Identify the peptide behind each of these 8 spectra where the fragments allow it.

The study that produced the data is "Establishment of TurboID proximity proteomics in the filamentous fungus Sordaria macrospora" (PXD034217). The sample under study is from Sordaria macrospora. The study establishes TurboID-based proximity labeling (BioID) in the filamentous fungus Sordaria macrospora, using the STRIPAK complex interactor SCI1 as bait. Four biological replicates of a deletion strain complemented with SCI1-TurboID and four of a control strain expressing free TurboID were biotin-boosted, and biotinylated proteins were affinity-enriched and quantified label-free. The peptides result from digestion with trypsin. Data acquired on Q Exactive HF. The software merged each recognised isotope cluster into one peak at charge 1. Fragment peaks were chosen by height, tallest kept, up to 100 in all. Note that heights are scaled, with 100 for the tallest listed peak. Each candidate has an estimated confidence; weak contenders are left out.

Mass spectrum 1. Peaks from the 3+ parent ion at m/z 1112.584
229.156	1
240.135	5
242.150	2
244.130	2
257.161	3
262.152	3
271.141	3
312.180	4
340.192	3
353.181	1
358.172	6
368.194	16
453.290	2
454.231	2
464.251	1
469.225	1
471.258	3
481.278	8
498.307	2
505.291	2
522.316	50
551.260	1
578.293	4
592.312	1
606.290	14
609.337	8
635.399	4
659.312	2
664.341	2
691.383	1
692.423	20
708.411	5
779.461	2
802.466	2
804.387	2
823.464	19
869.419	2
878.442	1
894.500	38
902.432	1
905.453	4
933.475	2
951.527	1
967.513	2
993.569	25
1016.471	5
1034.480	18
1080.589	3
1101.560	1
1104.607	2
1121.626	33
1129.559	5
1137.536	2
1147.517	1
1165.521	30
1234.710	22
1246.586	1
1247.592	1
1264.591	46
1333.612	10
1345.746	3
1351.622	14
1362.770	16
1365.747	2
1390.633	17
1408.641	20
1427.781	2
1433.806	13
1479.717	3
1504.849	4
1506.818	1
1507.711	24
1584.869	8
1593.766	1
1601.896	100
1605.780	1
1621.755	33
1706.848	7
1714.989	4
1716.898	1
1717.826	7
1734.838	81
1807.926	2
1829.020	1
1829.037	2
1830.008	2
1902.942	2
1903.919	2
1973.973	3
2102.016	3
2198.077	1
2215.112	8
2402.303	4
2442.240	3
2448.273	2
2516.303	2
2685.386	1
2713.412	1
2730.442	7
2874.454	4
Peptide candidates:
  LQ(-17.03)VEH(+15.99)PTTEMVSGVNLPAAQLQVAMGIPLHR 0.75
Ion assignments: int. PAA 240.14 | int. QL 242.15 | int. VSG 244.13 | int. GVN 271.14 | y2 312.18 | int. SGVN 358.17 | int. PAAQ 368.19 | int. PAAQL 481.28 | y4-NH3 505.29 | y4 522.32 | a5 578.29 | b5 606.29 | int. PAAQLQ 609.34 | y5 635.40 | int. PTTEMV 659.31 | y6 692.42 | b7 804.39 | y7 823.46 | y8 894.50 | y9 993.57 | b9-H2O 1016.47 | b9 1034.48 | y10-NH3 1104.61 | y10 1121.63 | b10-H2O 1147.52 | b10 1165.52 | y11 1234.71 | b11-H2O 1246.59 | b11-H2O iso1 1247.59 | b11 1264.59 | b12-H2O 1333.61 | y12-NH3 1345.75 | b12 1351.62 | y12 1362.77 | b13-H2O 1390.63 | b13 1408.64 | y13 1433.81 | a14 1479.72 | y14 1504.85 | b14 1507.71 | y15-NH3 1584.87 | a15 1593.77 | y15 1601.90 | b15 1621.76 | a16 1706.85 | y16 1714.99 | b16-NH3 1717.83 | b16 1734.84 | y17 1829.02 | y17 iso1 1830.01 | b18 1902.94 | b19 1973.97 | b20 2102.02 | b21-NH3 2198.08 | b21 2215.11 | b23 2442.24 | y26-NH3 2713.41 | y26 2730.44

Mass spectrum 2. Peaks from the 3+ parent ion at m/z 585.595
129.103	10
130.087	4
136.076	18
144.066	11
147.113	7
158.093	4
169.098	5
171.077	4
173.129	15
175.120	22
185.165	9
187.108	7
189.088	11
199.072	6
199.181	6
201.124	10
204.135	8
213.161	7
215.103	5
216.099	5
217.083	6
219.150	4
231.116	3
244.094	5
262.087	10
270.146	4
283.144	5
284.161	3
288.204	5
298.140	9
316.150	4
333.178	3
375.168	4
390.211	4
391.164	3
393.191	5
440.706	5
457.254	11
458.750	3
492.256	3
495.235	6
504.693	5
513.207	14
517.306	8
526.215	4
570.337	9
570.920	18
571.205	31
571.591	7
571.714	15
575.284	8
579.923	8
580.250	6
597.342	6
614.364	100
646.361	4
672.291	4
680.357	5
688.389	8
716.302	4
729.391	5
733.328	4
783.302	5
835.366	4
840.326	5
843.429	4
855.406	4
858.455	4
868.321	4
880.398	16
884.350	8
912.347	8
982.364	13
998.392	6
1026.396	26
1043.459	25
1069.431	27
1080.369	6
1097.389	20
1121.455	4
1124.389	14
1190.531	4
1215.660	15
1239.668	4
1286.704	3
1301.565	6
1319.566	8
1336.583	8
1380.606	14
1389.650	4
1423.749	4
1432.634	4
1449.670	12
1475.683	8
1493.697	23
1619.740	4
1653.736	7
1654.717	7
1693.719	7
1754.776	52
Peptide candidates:
  TC(+57.02)LLEQENDPTQLR, carrying a calcium ion in place of two protons (+37.947 Da) at an undetermined site 0.90
Protein match: Biotin carboxylase (SMACR_09567, A0A8S8ZG96)
Ion assignments: y1-NH3 158.09 | y1 175.12 | b2 262.09 | y2 288.20 | b3 375.17 | y4 517.31 | precursor-NH3^3+ 579.92 | y5-NH3 597.34 | y5 614.36 | y6 729.39 | b6 783.30 | y7 843.43 | a7 884.35 | b7 912.35 | a8 998.39 | b8 1026.40 | b9-NH3 1124.39 | y11 1380.61 | y12-H2O 1475.68 | y12 1493.70 | y13 1653.74 | precursor 1754.78

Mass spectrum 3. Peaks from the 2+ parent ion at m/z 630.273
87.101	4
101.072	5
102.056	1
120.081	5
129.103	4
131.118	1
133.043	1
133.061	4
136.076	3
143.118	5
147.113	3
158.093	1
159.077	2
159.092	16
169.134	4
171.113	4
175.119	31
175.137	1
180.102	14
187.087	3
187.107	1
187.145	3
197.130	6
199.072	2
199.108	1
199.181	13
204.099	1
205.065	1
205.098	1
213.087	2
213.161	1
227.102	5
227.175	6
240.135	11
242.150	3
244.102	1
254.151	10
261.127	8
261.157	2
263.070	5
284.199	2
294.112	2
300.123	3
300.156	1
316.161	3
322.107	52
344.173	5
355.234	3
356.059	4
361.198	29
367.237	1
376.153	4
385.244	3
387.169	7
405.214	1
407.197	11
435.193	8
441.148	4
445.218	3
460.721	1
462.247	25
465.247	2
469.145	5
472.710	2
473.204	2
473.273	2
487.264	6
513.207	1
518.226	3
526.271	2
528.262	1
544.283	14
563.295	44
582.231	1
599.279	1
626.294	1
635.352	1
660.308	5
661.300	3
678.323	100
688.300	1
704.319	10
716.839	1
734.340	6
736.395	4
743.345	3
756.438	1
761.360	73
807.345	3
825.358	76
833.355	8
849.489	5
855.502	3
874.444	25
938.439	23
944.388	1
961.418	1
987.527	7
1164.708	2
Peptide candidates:
  GC(+47.98)LLM(+15.99)DTTWR 0.85
Protein match: Pyruvate carboxylase (SMACR_05967, A0A8S8ZUM7)
Order not fixed by the main ion series: G1-C2
Ion assignments: y1-NH3 158.09 | W immonium 159.09 | y1 175.12 | int. LL-CO 199.18 | int. LL 227.18 | int. LM(+15.99) 261.13 | int. M(+15.99)D 263.07 | a3 294.11 | b3 322.11 | y2-NH3 344.17 | y2 361.20 | int. LM(+15.99)D 376.15 | a4 407.20 | b4 435.19 | y3-NH3 445.22 | y7-H2O^2+ 460.72 | y3 462.25 | b5-CH4SO 518.23 | y8^2+ 526.27 | y4 563.30 | b5 582.23 | y5-H2O 660.31 | y5-NH3 661.30 | y5 678.32 | y6-CH4SO 761.36 | y6-H2O 807.35 | y6 825.36 | y7-CH4SO 874.44 | y7 938.44 | y8-CH4SO 987.53

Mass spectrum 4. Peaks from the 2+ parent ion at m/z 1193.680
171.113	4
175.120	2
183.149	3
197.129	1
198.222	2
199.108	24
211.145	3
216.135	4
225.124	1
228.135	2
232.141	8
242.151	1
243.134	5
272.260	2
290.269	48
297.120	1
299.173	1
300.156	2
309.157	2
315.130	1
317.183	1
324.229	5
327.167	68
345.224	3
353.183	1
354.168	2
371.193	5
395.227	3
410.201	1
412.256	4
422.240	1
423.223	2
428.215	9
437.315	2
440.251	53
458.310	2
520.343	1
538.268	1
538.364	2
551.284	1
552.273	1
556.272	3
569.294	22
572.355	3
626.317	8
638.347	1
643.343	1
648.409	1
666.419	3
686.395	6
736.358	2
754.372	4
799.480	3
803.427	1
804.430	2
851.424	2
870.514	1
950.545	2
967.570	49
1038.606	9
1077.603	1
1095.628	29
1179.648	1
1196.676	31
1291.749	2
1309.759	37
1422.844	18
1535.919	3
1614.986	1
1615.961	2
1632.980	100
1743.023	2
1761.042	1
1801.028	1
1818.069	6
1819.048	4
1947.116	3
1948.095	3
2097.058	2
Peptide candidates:
  (+27.99)-AVQIEGQPIILTGAPALNNLLGR 0.85
Protein match: Biotin carboxylase (SMACR_09567, A0A8S8ZG96)
Order not fixed by the main ion series: A1-V2
Ion assignments: a2 171.11 | y1 175.12 | int. PI-CO 183.15 | b2 199.11 | int. PI 211.15 | int. IE-H2O 225.12 | int. VQ 228.14 | y2 232.14 | int. QI 242.15 | int. IE 243.13 | int. EGQ-H2O 297.12 | a3 299.17 | int. IEG 300.16 | b3-H2O 309.16 | int. EGQ 315.13 | int. PII 324.23 | b3 327.17 | y3 345.22 | int. QIE-H2O 353.18 | int. QIE 371.19 | a4 412.26 | b4-H2O 422.24 | b4-NH3 423.22 | int. QIEG 428.22 | int. PIIL 437.32 | b4 440.25 | y4 458.31 | int. PIILT 538.36 | b5-H2O 551.28 | b5-NH3 552.27 | b5 569.29 | y5 572.36 | b6 626.32 | y6 686.40 | b7-H2O 736.36 | b7 754.37 | y7 799.48 | b8 851.42 | y8 870.51 | y9-NH3 950.55 | y9 967.57 | y10 1038.61 | b10 1077.60 | y11 1095.63 | y12-NH3 1179.65 | y12 1196.68 | y13 1309.76 | y14 1422.84 | y15 1535.92 | y16-NH3 1615.96 | y16 1632.98 | y17-H2O 1743.02 | y17 1761.04 | y18-NH3 1801.03 | y18 1818.07 | y19 1947.12

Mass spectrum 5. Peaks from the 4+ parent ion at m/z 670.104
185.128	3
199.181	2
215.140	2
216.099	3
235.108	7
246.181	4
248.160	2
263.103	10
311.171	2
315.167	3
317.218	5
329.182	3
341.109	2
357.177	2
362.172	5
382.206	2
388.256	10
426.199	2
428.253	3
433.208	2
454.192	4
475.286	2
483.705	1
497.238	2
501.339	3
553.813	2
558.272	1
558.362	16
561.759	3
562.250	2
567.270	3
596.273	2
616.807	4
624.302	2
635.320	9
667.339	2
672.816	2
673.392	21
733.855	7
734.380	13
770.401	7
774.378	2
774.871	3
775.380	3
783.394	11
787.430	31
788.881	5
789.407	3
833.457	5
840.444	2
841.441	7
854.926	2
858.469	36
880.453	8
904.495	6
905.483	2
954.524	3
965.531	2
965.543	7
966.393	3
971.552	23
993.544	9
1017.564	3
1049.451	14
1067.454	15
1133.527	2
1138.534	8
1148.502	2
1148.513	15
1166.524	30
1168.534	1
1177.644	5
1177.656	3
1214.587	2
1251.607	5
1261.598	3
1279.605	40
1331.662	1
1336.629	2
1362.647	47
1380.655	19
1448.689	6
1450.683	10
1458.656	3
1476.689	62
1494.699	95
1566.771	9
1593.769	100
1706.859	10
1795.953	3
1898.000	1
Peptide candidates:
  DFVASHDGHTVITNVLIANN(+0.98)GIAAVK 0.99
Protein match: Biotin carboxylase (SMACR_09567, A0A8S8ZG96)
Order not fixed by the main ion series: D1-F2, S5-H9, V25-K26
Ion assignments: int. IA 185.13 | int. IT 215.14 | int. TN 216.10 | a2 235.11 | y2 246.18 | b2 263.10 | int. ITN-H2O 311.17 | int. TNV 315.17 | y3 317.22 | int. ITN 329.18 | int. N(+0.98)GIA 357.18 | b3 362.17 | y4 388.26 | int. VITN 428.25 | b4 433.21 | b9^2+ 483.71 | y5 501.34 | y6 558.36 | y7 673.39 | y8-NH3 770.40 | y8 787.43 | y9-NH3 841.44 | y9 858.47 | y10-NH3 954.52 | y10 971.55 | b10-H2O 1049.45 | b10 1067.45 | a11 1138.53 | b11-H2O 1148.51 | b11 1166.52 | a12 1251.61 | b12-H2O 1261.60 | b12 1279.61 | b13-H2O 1362.65 | b13 1380.66 | b14-H2O 1476.69 | b14 1494.70 | b15 1593.77 | b16 1706.86

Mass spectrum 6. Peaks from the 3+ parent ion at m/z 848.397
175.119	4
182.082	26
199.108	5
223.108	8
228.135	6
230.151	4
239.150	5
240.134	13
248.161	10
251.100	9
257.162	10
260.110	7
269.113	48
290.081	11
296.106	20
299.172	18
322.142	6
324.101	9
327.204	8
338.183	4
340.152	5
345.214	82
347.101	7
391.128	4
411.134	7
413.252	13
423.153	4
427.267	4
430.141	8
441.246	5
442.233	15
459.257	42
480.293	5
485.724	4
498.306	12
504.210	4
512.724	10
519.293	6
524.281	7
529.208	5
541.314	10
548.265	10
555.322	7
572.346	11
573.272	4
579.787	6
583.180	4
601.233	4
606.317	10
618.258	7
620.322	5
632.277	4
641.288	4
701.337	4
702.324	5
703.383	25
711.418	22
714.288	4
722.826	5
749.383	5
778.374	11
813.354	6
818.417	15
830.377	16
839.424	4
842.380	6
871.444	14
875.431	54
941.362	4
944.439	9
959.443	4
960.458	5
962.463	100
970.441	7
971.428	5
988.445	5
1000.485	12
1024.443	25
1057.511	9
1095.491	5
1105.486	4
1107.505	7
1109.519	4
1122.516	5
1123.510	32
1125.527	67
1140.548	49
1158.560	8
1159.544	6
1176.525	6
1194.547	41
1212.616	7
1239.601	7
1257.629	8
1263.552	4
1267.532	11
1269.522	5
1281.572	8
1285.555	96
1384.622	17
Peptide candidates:
  AVQKAGGVC(+57.02)EGTVC(+57.02)YSGDMLNPTK via the M+1 peak 0.99
Protein match: Pyruvate carboxylase (SMACR_05967, A0A8S8ZUM7)
Order not fixed by the main ion series: A1-Q3, G7-V8, T23-K24
Ion assignments: int. PT 199.11 | int. VQ 228.14 | y2-H2O 230.15 | y2 248.16 | int. QK 257.16 | int. C(+57.02)E 290.08 | int. C(+57.02)Y-CO 296.11 | b3 299.17 | int. C(+57.02)Y 324.10 | y3-H2O 327.20 | y3 345.21 | int. C(+57.02)EG 347.10 | int. SGDM 391.13 | int. C(+57.02)YS 411.13 | int. YSGD 423.15 | b4 427.27 | y4-H2O 441.25 | y4-NH3 442.23 | y4 459.26 | b5-H2O 480.29 | b5 498.31 | b6 555.32 | y5 572.35 | b12^2+ 579.79 | y6 703.38 | b8 711.42 | y7 818.42 | b9 871.44 | y8 875.43 | y9 962.46 | b10 1000.49 | b11 1057.51 | y21^2+ 1122.52 | y10 1125.53 | b12-H2O 1140.55 | b12 1158.56 | b13 1257.63 | y11 1285.56 | y12 1384.62

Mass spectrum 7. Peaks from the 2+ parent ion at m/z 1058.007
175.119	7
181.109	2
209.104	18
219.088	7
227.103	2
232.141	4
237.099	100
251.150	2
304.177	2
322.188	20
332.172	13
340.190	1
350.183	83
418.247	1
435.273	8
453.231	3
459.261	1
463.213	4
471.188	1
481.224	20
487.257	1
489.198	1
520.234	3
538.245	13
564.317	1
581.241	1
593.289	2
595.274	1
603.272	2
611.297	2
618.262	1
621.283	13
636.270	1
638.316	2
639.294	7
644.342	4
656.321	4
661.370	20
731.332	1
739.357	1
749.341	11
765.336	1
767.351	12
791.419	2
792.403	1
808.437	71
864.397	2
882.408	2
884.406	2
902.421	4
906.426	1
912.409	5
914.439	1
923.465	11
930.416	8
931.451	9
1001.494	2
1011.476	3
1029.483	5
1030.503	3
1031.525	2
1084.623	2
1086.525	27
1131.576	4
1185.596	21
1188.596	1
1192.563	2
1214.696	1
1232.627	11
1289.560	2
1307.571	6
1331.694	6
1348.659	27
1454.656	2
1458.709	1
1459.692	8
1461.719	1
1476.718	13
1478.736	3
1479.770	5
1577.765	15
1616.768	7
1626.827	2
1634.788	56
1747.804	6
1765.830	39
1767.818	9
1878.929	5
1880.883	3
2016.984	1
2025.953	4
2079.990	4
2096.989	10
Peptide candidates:
  (+27.99)-AHLMGTQYVYDFPELFR 0.90
Protein match: Biotin carboxylase (SMACR_09567, A0A8S8ZG96)
Order not fixed by the main ion series: A1-H2
Ion assignments: y1 175.12 | a2 209.10 | b2-H2O 219.09 | int. PE 227.10 | b2 237.10 | int. HL 251.15 | y2-H2O 304.18 | y2 322.19 | b3-H2O 332.17 | b3 350.18 | y3-NH3 418.25 | y3 435.27 | a4 453.23 | b4-H2O 463.21 | b4 481.22 | int. FPEL 487.26 | int. DFPE 489.20 | b5-H2O 520.23 | b5 538.25 | y4 564.32 | a6 611.30 | b6-H2O 621.28 | b6 639.29 | y5-NH3 644.34 | y5 661.37 | a7 739.36 | b7-H2O 749.34 | b7 767.35 | y6 808.44 | a8 902.42 | b8-H2O 912.41 | y7 923.47 | b8 930.42 | y15-NH3^2+ 931.45 | a9 1001.49 | b9-H2O 1011.48 | b9 1029.48 | y8 1086.53 | y9 1185.60 | b11-H2O 1289.56 | b11 1307.57 | y10 1348.66 | b12 1454.66 | y11-H2O 1458.71 | y11-NH3 1459.69 | y11 1476.72 | y12 1577.77 | y13-H2O 1616.77 | y13 1634.79 | y14-H2O 1747.80 | y14 1765.83 | y15 1878.93

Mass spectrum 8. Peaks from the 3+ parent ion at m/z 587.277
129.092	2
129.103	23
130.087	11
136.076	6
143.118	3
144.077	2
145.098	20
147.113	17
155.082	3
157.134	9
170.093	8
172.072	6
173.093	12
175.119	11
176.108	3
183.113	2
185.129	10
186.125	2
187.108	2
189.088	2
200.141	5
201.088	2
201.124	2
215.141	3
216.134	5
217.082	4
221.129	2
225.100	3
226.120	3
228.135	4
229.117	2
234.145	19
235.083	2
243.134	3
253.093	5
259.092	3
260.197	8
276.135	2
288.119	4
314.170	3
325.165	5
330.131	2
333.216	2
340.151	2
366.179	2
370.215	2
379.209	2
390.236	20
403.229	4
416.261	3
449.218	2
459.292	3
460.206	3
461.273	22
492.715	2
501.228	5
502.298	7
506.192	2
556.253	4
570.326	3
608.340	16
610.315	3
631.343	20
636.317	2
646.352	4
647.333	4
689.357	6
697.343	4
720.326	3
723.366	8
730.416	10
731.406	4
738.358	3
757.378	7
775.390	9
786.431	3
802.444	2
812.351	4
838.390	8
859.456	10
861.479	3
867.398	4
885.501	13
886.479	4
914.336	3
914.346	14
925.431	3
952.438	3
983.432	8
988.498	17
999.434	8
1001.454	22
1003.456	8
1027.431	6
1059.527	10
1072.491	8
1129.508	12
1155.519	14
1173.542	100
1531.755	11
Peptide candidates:
  NGVS(+27.99)HLTANDDFAGVSK 0.65
  (+27.99)-NGVSHLTANDDFAGVSK 0.20
Protein match: Biotin carboxylase (SMACR_09567, A0A8S8ZG96)
Ion assignments for the leading candidate: y1-H2O 129.10 | y1-NH3 130.09 | a2 144.08 | y1 147.11 | b2 172.07 | y4-NH3^2+ 187.11 | y2-H2O 216.13 | int. AGV 228.14 | y2 234.15 | int. FAG 276.14 | y3 333.22 | int. S(+27.99)HL 366.18 | y4 390.24 | y5 461.27 | b5-NH3 506.19 | y6 608.34 | b6 636.32 | b7-NH3 720.33 | y7 723.37 | y8 838.39 | y9 952.44